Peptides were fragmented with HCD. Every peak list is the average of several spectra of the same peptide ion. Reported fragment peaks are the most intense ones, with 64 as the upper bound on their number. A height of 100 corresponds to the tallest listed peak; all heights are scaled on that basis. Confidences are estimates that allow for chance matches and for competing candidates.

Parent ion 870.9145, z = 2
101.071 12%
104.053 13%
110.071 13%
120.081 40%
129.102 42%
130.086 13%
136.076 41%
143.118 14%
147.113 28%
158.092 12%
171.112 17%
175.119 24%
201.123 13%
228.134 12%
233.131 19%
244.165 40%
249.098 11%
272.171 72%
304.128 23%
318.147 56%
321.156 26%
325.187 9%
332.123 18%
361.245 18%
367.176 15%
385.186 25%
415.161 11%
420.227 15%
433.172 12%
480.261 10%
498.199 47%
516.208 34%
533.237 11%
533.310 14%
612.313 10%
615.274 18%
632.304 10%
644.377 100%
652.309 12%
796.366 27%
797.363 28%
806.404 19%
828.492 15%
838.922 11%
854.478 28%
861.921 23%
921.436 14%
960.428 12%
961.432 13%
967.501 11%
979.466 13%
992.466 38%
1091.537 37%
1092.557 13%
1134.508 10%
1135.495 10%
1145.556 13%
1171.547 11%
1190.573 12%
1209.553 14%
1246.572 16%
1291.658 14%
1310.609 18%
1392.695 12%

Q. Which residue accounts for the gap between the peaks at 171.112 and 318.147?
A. The gap comes to 147.035. The residue that fits is methionine (M) with oxidation, residue mass 147.035.

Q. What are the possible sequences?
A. GLM[Oxidation]ITTEC[Carbamidomethyl]M[Oxidation]VTDLPK (0.99)

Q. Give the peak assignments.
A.
- 147.113: y1
- 244.165: y2
- 979.466: y8
- 1209.553: y10
- 171.112: b2
- 318.147: b3
- 129.102: y1-18
- 130.086: y1-17
- 1145.556: y10-64
- 143.118: a2
- 838.922: parent-64(2+)
- 104.053: immonium M

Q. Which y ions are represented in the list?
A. y1, y2, y8 and y10.